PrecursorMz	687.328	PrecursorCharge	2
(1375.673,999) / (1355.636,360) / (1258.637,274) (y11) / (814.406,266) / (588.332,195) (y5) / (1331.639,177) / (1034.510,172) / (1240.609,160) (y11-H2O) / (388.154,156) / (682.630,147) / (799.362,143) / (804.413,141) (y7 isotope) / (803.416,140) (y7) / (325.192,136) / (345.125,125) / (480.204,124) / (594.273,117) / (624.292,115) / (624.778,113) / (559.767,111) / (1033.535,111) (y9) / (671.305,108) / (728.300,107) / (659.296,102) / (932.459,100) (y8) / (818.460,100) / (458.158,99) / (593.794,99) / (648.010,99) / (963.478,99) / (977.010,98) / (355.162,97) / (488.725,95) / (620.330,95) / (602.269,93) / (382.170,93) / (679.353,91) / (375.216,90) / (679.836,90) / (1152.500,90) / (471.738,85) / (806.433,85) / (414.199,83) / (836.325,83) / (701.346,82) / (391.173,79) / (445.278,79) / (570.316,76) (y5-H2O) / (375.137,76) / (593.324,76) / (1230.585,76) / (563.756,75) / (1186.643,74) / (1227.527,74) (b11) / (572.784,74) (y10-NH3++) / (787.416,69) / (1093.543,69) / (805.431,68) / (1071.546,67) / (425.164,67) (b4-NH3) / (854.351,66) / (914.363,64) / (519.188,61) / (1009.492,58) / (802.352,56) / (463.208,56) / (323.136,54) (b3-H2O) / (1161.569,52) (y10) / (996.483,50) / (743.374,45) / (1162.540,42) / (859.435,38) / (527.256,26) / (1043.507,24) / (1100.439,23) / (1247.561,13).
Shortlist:
- DPQTESQQLEAK | 0.99
PTMs: none
Formula: C56H92N16O24
Monoisotopic mass: 1372.6470 Da
Bond coverage: 7 of 11
Species: Mus musculus
Observed mass: 1372.641 Da

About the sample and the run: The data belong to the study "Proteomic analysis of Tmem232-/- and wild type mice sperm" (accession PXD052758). Species of origin: Mus musculus. The digestion used trypsin. The mass spectrometer used for acquisition was timsTOF Pro. These are deconvoluted peaks, so an ion of higher charge, the precursor included, can appear at its 1+ m/z.